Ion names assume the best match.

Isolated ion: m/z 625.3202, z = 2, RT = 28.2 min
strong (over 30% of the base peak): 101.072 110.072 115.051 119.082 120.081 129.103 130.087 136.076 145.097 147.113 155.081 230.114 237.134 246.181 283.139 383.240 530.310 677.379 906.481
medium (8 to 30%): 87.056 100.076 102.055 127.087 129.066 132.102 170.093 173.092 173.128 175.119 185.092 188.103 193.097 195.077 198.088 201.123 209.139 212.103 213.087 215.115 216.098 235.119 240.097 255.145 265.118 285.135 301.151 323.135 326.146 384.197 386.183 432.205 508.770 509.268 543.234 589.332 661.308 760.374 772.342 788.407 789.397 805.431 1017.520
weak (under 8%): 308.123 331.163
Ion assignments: {"147.11": "y1 +K", "246.18": "y2 +V", "383.24": "y3 +H", "530.31": "y4 +F", "677.38": "y5 +F", "805.43": "y6 +Q", "906.48": "y7 +T", "115.05": "b1 +[Carbamyl]-A", "216.10": "b2 +T", "129.10": "y1-H2O", "130.09": "y1-NH3", "788.41": "y6-NH3", "1017.52": "y8-NH3", "508.77": "y8-H2O^2", "509.27": "y8-NH3^2", "198.09": "b2-H2O", "326.15": "b3-H2O", "87.06": "a1", "188.10": "a2", "209.14": "int(HV-CO)", "212.10": "int(TQ-H2O)", "230.11": "int(TQ)", "237.13": "int(HV)", "285.14": "int(FH)", "331.16": "int(TQT)", "432.21": "int(FFH)", "101.07": "immonium Q", "110.07": "immonium H", "120.08": "immonium F"}
Call: [Carbamyl]-ATQTQFFHVK
Probability: 99%
Precursor mass error: +0.6 ppm; Share of listed intensity explained: 64%

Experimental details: Species of origin: Homo sapiens. Experimental condition: material: lung tissue; clinical group: lung squamous cell carcinoma tumor; method: label-free LC-MS/MS, Q Exactive, basic reversed-phase fractionation; fraction: bRPLC fraction 07. Fragmentation technique: HCD.